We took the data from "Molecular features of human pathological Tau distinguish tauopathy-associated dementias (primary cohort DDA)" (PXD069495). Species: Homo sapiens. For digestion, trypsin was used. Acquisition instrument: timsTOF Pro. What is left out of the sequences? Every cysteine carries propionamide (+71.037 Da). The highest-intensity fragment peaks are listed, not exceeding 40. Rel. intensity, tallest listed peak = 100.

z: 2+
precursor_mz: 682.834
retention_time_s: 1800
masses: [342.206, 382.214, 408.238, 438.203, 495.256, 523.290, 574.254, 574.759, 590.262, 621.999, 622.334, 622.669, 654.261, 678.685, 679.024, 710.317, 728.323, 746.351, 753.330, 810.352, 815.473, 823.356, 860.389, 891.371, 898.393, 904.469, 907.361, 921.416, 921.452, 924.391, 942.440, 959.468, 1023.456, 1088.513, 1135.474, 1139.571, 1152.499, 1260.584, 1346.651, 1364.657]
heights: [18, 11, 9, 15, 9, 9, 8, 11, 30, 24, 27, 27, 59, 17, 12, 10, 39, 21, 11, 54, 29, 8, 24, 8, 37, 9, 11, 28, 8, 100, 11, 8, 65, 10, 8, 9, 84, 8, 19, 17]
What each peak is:
654.261 → y5
753.330 → y6
810.352 → y7
924.391 → y8
1023.456 → y9
1152.499 → y10
342.206 → b3
590.262 → y5-CH4SO
746.351 → y7-CH4SO
907.361 → y8-NH3
959.468 → y9-CH4SO
1088.513 → y10-CH4SO
1135.474 → y10-NH3
1364.657 → prec
Top candidate: IVEVNGVCM(ox)EGK (99%)
Chemical formula: C56H97N15O20S2
Theoretical neutral mass: 1363.6476 Da
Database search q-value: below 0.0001
Protein's organism: Homo sapiens
Measured neutral mass: 1363.653 Da
Residues the ladder does not order: I1-V2, C8-K12